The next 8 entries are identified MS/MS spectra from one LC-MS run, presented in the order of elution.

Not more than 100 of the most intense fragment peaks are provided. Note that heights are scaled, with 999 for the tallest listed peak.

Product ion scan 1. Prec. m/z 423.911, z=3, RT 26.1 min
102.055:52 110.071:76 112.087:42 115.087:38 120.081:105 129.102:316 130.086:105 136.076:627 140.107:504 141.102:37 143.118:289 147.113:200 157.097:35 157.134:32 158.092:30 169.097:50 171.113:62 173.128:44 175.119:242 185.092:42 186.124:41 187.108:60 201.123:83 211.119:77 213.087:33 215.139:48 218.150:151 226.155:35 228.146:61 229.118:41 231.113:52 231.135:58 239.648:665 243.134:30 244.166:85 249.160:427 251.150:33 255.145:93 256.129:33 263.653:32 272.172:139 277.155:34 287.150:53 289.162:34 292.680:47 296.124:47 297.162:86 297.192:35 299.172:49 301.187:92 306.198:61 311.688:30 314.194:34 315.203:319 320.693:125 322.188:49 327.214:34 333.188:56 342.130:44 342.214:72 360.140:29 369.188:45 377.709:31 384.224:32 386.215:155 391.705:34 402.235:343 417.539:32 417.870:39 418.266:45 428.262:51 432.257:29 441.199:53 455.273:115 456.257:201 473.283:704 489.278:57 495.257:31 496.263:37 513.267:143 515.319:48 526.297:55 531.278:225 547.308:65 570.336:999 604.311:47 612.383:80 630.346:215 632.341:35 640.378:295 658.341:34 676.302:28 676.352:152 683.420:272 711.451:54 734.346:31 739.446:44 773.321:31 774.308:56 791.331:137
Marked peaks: 147.113: y1 +K, 218.150: y2 +A, 315.203: y3 +P, 402.235: y4 +S, 531.278: y5 +E, 630.346: y6 +V, 228.146: b2 +AR, 327.214: b3 +V, 456.257: b4 +E, 640.378: b5 +K(+56.03), 320.693: b5++, 739.446: b6 +V, 129.102: y1-H2O, 130.086: y1-NH3, 201.123: y2-NH3, 297.192: y3-H2O, 384.224: y4-H2O, 513.267: y5-H2O, 211.119: b2-NH3, 311.688: b5-H2O++, 428.262: a4, 612.383: a5, 711.451: a6, 256.129: internal SPA, 102.055: E immonium, 112.087: R-NH3 immonium
Rank 1: ARVEK(+56.03)VESPAK (prob. 90%)

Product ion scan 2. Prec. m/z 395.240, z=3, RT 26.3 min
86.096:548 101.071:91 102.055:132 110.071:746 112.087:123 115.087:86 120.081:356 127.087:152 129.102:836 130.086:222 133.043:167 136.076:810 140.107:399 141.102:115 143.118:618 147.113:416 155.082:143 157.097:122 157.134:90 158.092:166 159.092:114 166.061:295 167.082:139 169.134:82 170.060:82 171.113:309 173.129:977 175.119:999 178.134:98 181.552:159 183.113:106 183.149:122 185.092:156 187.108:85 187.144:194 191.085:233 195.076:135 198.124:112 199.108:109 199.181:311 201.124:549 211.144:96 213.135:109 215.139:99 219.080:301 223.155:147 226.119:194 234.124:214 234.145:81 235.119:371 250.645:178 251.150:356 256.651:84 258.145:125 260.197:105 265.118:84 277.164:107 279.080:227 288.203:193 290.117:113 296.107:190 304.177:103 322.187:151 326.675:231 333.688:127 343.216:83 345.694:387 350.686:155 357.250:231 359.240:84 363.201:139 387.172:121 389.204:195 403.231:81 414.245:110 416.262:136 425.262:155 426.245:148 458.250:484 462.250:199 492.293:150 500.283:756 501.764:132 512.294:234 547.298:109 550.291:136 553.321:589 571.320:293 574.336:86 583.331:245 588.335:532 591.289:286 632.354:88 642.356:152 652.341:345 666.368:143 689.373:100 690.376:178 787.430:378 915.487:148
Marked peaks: 175.119: y1 +R, 416.262: y3 +K(+56.03)G, 553.321: y4 +H, 277.164: y4++, 690.376: y5 +H, 345.694: y5++, 787.430: y6 +P, 171.113: b2 +AV, 158.092: y1-NH3, 143.118: a2, 86.096: L/I immonium, 110.071: H immonium, 112.087: R-NH3 immonium
Rank 1: AVLIPHHK(+56.03)GR (prob. 85%)

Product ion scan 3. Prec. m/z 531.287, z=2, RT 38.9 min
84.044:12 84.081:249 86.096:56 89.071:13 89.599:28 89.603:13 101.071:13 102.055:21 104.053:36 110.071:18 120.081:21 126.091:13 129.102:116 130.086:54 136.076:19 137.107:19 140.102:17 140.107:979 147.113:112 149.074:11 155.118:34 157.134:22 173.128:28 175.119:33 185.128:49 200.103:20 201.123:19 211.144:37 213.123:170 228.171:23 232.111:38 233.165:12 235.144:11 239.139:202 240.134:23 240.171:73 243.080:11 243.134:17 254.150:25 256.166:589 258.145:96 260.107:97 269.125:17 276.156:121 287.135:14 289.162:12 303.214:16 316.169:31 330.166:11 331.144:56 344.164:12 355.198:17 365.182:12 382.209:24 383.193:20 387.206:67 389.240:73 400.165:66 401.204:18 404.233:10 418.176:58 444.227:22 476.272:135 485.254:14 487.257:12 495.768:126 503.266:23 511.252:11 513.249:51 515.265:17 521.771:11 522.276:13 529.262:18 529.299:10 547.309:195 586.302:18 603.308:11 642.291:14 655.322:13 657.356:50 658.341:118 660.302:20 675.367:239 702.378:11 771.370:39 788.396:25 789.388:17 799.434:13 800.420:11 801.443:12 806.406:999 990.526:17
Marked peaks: 147.113: y1 +K, 276.156: y2 +E, 389.240: y3 +I, 476.272: y4 +S, 547.309: y5 +A, 675.367: y6 +Q, 806.406: y7 +M, 990.526: y8 +K(+56.03), 495.768: y8++, 256.166: b2 +AK(+56.03), 387.206: b3 +M, 515.265: b4 +Q, 586.302: b5 +A, 129.102: y1-H2O, 130.086: y1-NH3, 258.145: y2-H2O, 529.299: y5-H2O, 657.356: y6-H2O, 658.341: y6-NH3, 788.396: y7-H2O, 789.388: y7-NH3, 487.257: y8-NH3++, 239.139: b2-NH3, 655.322: b6-H2O, 228.171: a2, 522.276: precursor-H2O++, 173.128: internal SI-CO, 200.103: internal QA, 201.123: internal SI, 232.111: internal MQ-CO, 243.134: internal IE, 260.107: internal MQ, 269.125: internal QAS-H2O, 287.135: internal QAS, 316.169: internal K(+56.03)M, 330.166: internal SIE, 331.144: internal MQA, 401.204: internal ASIE, 418.176: internal MQAS, 444.227: internal K(+56.03)MQ, 84.044: E-H2O immonium, 84.081: K-NH3 immonium, 86.096: L/I immonium, 101.071: Q immonium, 102.055: E immonium, 104.053: M immonium
Rank 1: AK(+56.03)MQASIEK (prob. 90%)

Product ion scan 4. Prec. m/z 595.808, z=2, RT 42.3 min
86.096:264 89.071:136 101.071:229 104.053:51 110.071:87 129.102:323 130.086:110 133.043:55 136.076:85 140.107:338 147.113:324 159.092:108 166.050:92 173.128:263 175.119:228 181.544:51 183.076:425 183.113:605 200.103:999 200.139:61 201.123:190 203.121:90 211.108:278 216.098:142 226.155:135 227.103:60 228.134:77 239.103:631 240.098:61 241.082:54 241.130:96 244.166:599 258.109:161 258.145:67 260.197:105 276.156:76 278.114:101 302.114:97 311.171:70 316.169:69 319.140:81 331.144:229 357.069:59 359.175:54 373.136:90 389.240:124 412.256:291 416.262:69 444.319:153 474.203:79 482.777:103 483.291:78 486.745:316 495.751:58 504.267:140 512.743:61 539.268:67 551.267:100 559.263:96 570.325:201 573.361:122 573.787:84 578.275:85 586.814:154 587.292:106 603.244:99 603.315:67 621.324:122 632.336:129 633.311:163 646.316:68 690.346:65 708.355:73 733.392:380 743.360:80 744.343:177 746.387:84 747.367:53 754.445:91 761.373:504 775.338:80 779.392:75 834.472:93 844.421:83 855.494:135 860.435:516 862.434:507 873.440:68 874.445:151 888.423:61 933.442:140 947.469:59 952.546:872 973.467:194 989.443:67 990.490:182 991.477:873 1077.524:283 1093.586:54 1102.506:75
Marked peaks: 147.113: y1 +K, 260.197: y2 +L, 444.319: y3 +K(+56.03), 573.361: y4 +E, 733.392: y5 +C(+57.02), 862.434: y6 +E, 990.490: y7 +Q, 495.751: y7++, 1077.524: y8 +S, 539.268: y8++, 201.123: b2 +LS, 129.102: y1-H2O, 130.086: y1-NH3, 844.421: y6-H2O, 973.467: y7-NH3, 486.745: y7-H2O++, 183.113: b2-H2O, 311.171: b3-H2O, 173.128: a2, 587.292: precursor-NH3++, 474.203: internal C(+57.02)EK(+56.03), 603.244: internal EC(+57.02)EK(+56.03), 86.096: L/I immonium, 101.071: Q immonium, 133.043: C(cam) immonium
Rank 1: LSQEC(+57.02)EK(+56.03)LK (prob. 90%)

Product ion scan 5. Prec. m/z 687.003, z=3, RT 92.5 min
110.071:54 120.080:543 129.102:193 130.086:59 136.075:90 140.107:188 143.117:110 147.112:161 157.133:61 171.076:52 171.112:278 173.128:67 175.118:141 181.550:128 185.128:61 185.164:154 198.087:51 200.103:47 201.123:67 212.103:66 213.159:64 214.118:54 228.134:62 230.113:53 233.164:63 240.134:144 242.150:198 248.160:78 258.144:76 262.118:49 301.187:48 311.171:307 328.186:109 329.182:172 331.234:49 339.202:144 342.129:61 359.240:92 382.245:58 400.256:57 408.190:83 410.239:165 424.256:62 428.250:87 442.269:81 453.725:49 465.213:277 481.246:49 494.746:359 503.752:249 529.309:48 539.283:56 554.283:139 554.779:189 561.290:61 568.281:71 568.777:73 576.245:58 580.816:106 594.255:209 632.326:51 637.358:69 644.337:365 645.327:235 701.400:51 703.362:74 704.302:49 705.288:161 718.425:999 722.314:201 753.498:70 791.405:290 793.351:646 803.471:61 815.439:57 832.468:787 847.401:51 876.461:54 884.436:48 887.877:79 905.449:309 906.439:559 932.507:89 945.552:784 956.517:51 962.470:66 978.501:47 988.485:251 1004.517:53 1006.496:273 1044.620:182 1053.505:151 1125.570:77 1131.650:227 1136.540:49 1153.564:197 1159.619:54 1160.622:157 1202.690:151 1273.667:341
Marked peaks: 147.112: y1 +K, 248.160: y2 +T, 408.190: y3 +C(+57.02), 465.213: y4 +G, 594.255: y5 +E, 722.314: y6 +Q, 793.351: y7 +A, 906.439: y8 +L, 453.725: y8++, 1053.505: y9 +F, 529.309: b4, 644.337: b5 +D, 791.405: b6 +F, 905.449: b7 +N, 1006.496: b8 +T, 503.752: b8++, 1153.564: b9 +F, 129.102: y1-H2O, 130.086: y1-NH3, 576.245: y5-H2O, 704.302: y6-H2O, 705.288: y6-NH3, 988.485: b8-H2O, 494.746: b8-H2O++, 1136.540: b9-NH3, 568.281: b9-H2O++, 568.777: b9-NH3++, 978.501: a8, 1125.570: a9, 120.080: F immonium
Rank 1: RK(+56.03)TSDFNTFLAQEGC(+57.02)TK (prob. 90%)

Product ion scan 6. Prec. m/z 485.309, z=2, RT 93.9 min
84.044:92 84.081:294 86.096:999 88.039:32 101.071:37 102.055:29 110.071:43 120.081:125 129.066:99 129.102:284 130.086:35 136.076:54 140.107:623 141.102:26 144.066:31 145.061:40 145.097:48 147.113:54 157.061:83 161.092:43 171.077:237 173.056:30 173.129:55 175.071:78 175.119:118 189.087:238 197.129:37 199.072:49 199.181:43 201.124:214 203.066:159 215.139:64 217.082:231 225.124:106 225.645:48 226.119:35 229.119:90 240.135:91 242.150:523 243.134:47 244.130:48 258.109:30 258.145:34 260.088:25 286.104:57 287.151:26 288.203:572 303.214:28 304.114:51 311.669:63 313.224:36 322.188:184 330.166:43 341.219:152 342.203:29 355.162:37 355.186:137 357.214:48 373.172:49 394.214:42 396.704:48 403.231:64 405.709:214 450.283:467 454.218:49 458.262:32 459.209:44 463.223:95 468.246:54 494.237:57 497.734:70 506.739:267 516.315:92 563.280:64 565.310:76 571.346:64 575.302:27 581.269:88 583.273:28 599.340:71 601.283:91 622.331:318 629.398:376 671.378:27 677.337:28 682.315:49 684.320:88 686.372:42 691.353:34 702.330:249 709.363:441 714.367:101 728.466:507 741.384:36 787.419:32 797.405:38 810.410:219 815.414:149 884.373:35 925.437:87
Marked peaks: 175.119: y1 +R, 288.203: y2 +I, 403.231: y3 +D, 516.315: y4 +I, 629.398: y5 +L, 728.466: y6 +V, 242.150: b2 +GK(+56.03), 341.219: b3 +V, 225.124: b2-NH3, 313.224: a3, 342.203: internal LID, 86.096: L/I immonium, 88.039: D immonium
Rank 1: GK(+56.03)VLIDIR (prob. 90%)

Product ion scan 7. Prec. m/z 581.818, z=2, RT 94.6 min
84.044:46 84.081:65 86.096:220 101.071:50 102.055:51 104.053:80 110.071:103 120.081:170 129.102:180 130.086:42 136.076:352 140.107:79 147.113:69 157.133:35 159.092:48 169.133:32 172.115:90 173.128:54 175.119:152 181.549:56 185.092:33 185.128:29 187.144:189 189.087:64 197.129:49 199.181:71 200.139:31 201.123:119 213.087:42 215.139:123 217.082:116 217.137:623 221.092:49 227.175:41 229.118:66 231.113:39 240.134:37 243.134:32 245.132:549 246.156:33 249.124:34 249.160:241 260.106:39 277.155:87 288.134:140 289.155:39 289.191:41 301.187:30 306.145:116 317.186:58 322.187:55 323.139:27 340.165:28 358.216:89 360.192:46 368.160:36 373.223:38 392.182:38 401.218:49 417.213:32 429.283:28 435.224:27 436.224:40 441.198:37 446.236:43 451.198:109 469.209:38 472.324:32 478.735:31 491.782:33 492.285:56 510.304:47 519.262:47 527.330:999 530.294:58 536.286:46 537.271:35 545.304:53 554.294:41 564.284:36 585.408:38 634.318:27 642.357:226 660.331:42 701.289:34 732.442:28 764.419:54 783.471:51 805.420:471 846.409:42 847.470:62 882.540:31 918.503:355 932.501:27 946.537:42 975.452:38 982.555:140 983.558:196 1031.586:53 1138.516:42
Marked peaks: 175.119: y1 +R, 527.330: y4 +PAK(+56.03), 642.357: y5 +D, 805.420: y6 +Y, 918.503: y7 +I, 1031.586: y8 +L, 245.132: b2 +ML, 358.216: b3 +I, 510.304: y4-NH3, 217.137: a2, 185.092: internal DP-CO, 199.181: internal LI-CO, 213.087: internal DP, 227.175: internal LI, 249.160: internal IY-CO, 277.155: internal IY, 392.182: internal IYD, 86.096: L/I immonium, 104.053: M immonium, 136.076: Y immonium
Rank 1: MLIYDPAK(+56.03)R (prob. 90%)

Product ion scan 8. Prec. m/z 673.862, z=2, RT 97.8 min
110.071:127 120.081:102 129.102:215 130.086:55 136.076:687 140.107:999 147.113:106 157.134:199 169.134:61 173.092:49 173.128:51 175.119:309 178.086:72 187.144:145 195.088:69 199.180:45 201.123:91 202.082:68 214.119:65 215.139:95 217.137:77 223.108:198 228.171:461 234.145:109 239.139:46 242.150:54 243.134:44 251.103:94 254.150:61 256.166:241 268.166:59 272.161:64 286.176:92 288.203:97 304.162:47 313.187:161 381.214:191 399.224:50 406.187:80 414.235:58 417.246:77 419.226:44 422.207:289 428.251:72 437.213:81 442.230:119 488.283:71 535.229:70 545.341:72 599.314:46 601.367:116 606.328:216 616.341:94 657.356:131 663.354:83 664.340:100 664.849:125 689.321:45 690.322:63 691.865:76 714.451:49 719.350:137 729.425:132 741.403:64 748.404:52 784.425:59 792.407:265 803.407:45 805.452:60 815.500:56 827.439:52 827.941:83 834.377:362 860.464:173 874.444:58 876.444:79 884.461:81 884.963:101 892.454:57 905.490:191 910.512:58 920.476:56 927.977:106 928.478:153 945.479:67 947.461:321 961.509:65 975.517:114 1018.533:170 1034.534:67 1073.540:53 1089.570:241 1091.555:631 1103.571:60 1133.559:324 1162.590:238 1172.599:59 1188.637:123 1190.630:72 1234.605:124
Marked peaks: 147.113: y1 +K, 234.145: y2 +S, 422.207: y4 +GM, 606.328: y5 +K(+56.03), 792.407: y6 +W, 905.490: y7 +I, 1034.534: y8 +E, 1091.555: y9 +G, 1162.590: y10 +A, 256.166: b2 +K(+56.03)A, 313.187: b3 +G, 442.230: b4 +E, 129.102: y1-H2O, 130.086: y1-NH3, 1073.540: y9-H2O, 239.139: b2-NH3, 157.134: a1, 228.171: a2, 414.235: a4, 664.849: precursor-H2O++
Rank 1: K(+56.03)AGEIWK(+56.03)GMSK (prob. 90%)

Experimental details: The study's record names Escherichia coli and Homo sapiens. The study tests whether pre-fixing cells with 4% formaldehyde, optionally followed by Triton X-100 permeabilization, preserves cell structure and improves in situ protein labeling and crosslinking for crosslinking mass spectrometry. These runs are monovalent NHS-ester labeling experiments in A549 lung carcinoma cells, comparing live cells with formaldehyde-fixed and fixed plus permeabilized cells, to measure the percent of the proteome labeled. Sample conditions: strain: A549; material: cells; treatment: no fixation; dose: 1 mM labeling reagent; time: 30 min labeling; medium: Ham's F-12K with 10% FBS. The peptides result from digestion with trypsin. Run on Orbitrap Eclipse, fragmented with HCD.